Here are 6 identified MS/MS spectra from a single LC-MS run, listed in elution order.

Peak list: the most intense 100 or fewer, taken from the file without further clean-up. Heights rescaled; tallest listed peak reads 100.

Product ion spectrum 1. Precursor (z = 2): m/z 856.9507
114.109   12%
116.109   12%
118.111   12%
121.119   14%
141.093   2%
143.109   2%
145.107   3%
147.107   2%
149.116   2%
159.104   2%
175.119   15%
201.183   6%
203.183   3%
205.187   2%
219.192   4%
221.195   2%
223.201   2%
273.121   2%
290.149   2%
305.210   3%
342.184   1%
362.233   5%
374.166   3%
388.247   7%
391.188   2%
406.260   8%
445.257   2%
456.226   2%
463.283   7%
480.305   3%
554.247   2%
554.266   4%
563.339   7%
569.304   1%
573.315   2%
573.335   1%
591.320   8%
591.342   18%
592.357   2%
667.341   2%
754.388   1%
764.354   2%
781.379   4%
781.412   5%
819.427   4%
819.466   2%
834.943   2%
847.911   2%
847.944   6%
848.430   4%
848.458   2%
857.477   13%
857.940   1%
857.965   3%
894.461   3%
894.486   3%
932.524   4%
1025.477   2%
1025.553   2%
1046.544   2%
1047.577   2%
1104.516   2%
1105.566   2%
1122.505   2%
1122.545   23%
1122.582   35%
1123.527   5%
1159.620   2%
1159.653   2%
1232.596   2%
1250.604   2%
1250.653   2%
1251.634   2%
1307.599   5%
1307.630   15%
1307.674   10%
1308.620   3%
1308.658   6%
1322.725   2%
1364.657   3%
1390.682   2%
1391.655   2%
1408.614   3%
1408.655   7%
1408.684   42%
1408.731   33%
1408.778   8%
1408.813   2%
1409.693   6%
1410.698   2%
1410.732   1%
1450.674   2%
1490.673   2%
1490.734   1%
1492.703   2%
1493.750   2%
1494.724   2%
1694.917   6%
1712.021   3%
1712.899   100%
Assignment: [iTRAQ8plex]-TGQPMINLYTDR
ID confidence: high, 99%
Modified residues: an iTRAQ 8-plex tag on the N-terminus; Error: -0.1 ppm
Peak annotations: p (1712.899), y9 (1122.545), b3 (591.342), y1 (175.119), y11 (1307.630), reporter ion (121.119), reporter ion (118.111), reporter ion (116.109), reporter ion (114.109), b1 (406.260), b2 (463.283), a3 (563.339), p-H2O++ (847.944), p-NH3++ (848.430), y6 (781.379), y4 (554.266), b5 (819.427), b6 (932.524), y7 (894.461), y3-NH3 (374.166), y10 (1250.604), b7 (1046.544), y10-H2O (1232.596), y2-NH3 (273.121), y6-NH3 (764.354), b8 (1159.653), b9 (1322.725), y3 (391.188), internal PMIN (456.226), y5 (667.341), y2 (290.149), b3-H2O (573.335), internal PMI (342.184)

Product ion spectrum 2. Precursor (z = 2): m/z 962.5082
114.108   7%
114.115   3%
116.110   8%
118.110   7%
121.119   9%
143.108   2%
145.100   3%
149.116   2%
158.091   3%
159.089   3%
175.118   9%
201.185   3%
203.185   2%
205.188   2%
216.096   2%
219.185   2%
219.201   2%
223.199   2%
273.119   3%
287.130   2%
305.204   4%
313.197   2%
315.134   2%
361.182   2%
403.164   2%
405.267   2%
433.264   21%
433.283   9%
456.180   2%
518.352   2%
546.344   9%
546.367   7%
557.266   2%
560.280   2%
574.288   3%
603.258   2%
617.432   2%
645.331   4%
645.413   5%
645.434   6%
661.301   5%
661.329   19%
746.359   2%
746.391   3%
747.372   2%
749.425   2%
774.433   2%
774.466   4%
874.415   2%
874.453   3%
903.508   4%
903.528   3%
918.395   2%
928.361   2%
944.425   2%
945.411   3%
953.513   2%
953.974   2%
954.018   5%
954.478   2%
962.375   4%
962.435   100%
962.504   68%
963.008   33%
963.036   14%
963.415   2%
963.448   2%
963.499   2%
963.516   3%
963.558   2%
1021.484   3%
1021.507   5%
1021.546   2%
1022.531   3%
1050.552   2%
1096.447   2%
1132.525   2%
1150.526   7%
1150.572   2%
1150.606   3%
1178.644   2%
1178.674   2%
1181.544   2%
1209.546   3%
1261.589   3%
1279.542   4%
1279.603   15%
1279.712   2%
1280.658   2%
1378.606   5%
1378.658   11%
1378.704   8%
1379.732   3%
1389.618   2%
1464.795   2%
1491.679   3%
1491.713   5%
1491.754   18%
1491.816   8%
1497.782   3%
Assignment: [iTRAQ8plex]-QLVEEFQTAGGVGER
ID confidence: high, 99%
Modified residues: an iTRAQ 8-plex tag on the N-terminus; Error: +0.7 ppm
Peak annotations: p++ (962.504), p++ iso1 (963.008), b1 (433.264), y14 (1491.754), y12 (1279.603), y13 (1378.658), b2 (546.344), y1 (175.118), reporter ion (121.119), reporter ion (116.110), reporter ion (114.108), reporter ion (118.110), y11 (1150.526), b3 (645.413), y10 (1021.507), b5 (903.508), b4 (774.466), y7 (645.331), y6 (574.288), reporter ion (114.115), y9 (874.453), y8 (746.391), y12-H2O (1261.589), y1-NH3 (158.091), p-NH3++ iso1 (954.478), p-NH3++ (953.974), y2-NH3 (287.130), a2 (518.352), a3 (617.432), y3 (361.182), p-H2O++ (953.513), y6-NH3 (557.266), b7 (1178.644), y11-H2O (1132.525)

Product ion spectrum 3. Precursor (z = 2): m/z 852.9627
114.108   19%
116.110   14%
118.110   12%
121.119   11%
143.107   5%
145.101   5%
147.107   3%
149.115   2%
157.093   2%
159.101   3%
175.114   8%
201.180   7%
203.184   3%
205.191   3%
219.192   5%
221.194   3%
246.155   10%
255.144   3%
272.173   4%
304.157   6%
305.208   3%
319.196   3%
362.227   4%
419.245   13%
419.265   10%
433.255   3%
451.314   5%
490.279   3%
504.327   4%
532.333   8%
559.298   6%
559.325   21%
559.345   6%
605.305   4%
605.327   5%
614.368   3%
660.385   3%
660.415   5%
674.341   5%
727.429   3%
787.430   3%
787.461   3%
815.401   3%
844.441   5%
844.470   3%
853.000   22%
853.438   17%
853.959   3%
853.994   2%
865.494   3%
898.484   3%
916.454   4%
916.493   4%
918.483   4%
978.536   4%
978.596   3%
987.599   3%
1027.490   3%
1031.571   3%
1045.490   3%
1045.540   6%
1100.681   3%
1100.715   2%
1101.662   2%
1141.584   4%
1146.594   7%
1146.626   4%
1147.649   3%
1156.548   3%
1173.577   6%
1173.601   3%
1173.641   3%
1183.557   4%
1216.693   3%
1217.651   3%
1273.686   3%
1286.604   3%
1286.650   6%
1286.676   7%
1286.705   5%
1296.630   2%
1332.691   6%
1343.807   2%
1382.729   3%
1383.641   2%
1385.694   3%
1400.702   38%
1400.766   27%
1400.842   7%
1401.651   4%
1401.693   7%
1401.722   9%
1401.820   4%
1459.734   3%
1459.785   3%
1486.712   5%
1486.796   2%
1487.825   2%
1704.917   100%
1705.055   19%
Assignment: [iTRAQ8plex]-NLQEEIDALEAR
ID confidence: high, 99%
Modified residues: an iTRAQ 8-plex tag on the N-terminus; Error: +6.5 ppm
Peak annotations: p (1704.917), y5 (559.325), reporter ion (114.108), reporter ion (116.110), reporter ion (118.110), reporter ion (121.119), y2 (246.155), b2 (532.333), b7 (1146.594), y11 (1286.650), y10 (1173.577), y6 (674.341), p-NH3++ (844.441), b5 (918.483), y7 (787.430), b6 (1031.571), y10-NH3 (1156.548), b10 (1459.734), b3 (660.385), y9-H2O (1027.490), b8 (1217.651)

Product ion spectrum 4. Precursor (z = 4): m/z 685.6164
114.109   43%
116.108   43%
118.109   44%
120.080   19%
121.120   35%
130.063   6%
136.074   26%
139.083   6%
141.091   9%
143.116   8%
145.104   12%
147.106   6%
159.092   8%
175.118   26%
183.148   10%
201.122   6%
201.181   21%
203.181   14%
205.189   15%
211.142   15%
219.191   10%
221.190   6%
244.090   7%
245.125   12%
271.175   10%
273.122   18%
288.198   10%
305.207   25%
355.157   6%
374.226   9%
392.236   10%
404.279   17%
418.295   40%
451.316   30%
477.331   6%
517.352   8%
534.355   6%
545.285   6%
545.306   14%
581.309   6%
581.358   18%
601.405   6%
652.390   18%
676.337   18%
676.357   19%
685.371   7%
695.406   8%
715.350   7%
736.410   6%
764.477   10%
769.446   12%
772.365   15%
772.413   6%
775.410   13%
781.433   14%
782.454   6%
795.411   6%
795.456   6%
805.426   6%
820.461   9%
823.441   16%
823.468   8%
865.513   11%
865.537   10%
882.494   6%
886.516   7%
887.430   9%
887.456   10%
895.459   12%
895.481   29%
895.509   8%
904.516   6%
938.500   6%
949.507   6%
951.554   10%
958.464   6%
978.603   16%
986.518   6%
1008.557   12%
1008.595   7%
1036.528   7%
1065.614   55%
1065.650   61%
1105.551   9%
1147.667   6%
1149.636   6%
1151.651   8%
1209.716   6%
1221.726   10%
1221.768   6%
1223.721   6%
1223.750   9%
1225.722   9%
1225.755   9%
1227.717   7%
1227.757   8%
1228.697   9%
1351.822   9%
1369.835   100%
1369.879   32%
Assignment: [iTRAQ8plex]-IYAENLYGISDPLVSDSM[Oxidation]K[iTRAQ8plex]
ID confidence: high, 98%
Modified residues: an iTRAQ 8-plex tag on the N-terminus, oxidation on M18 and an iTRAQ 8-plex tag on K19; Error: +2.4 ppm
Peak annotations: reporter ion (118.109), reporter ion (114.109), reporter ion (116.108), b1 (418.295), reporter ion (121.120), y1 (451.316), b5 (895.481), imm. Y (136.074), b3 (652.390), b2 (581.358), y5-CH4SO (823.441), b4 (781.433), b6 (1008.557), y5 (887.456), y4-CH4SO (736.410), y2-CH4SO (534.355), y6 (986.518)

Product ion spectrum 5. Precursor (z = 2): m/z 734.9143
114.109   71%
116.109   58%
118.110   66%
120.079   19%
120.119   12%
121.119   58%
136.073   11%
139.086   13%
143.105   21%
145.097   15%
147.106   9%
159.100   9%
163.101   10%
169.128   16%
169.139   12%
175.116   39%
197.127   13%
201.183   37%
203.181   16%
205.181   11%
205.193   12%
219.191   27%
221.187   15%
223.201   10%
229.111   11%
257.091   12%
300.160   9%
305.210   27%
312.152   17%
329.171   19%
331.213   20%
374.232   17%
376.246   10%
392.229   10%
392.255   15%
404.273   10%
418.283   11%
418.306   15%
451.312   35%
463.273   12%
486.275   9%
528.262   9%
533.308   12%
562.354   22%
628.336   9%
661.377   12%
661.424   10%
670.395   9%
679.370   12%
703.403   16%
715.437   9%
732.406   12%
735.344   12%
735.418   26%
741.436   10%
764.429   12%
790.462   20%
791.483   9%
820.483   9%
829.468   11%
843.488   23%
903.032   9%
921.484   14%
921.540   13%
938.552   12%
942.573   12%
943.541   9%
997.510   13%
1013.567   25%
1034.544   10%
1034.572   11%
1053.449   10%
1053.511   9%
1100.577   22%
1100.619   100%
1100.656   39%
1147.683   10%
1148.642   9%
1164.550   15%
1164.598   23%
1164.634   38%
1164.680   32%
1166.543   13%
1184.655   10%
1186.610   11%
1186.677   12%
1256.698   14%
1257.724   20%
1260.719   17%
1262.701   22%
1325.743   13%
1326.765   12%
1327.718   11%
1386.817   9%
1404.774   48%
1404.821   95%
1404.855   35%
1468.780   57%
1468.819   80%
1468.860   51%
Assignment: [iTRAQ8plex]-SAVVEMLIM[Oxidation]R
ID confidence: fairly high, 85%
Other candidates: [iTRAQ8plex]-SAVVEM[Oxidation]LIMR (very low, 5%)
Same sequence; the site is what is uncertain.
Modified residues: an iTRAQ 8-plex tag on the N-terminus and oxidation on M9; Error: +3.0 ppm
Peak annotations, taking the likeliest candidate: p (1468.819), reporter ion (114.109), reporter ion (118.110), reporter ion (116.109), reporter ion (121.119), y1 (175.116), intact tag (305.210), b3 (562.354), b5 (790.462), b6 (921.484), reporter ion (120.119), b2 (463.273), y5 (679.370), b7 (1034.572), b4 (661.424), b8 (1147.683)

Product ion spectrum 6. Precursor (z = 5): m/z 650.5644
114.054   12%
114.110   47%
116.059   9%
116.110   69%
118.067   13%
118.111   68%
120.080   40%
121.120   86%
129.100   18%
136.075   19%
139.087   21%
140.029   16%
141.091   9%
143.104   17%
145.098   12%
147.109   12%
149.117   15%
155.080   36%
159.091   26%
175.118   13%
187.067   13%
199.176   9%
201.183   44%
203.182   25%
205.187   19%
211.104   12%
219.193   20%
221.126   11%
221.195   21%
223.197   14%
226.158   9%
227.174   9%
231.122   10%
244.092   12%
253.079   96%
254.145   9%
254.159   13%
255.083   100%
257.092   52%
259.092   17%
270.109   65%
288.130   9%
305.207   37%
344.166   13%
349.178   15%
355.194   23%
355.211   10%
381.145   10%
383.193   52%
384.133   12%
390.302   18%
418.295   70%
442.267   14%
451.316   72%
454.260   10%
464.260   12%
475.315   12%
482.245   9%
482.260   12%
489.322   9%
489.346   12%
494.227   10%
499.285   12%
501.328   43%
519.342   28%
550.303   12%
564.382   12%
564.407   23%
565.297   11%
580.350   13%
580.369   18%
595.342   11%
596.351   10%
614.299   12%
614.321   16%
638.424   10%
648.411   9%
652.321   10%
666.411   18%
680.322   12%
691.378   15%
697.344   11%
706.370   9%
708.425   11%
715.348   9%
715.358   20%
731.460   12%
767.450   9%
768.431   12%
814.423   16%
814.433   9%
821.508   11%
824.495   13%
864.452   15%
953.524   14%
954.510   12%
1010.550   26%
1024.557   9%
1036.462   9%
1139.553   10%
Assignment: [iTRAQ8plex]-ITFTGEADQAPGVEPGDIVLLLQEK[iTRAQ8plex]
ID confidence: fairly high, 90%
Modified residues: an iTRAQ 8-plex tag on the N-terminus and an iTRAQ 8-plex tag on K25; Error: +1.7 ppm
Peak annotations: reporter ion (121.120), y1 (451.316), b1 (418.295), reporter ion (116.110), reporter ion (118.111), reporter ion (114.110), b2-H2O (501.328), b2 (519.342), b3 (666.411), a1 (390.302), y2 (580.369), b6 (953.524), b5 (824.495), y4 (821.508), y3 (708.425), a3 (638.424), b7 (1024.557), b4 (767.450), y1++ (226.158), b3-H2O (648.411)

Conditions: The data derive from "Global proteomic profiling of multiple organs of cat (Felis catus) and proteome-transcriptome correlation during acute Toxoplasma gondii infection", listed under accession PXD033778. Sample origin: Felis catus. The sample: time: 7 days post-infection. The proteins were cleaved with trypsin. Note that the instrument was TripleTOF 5600.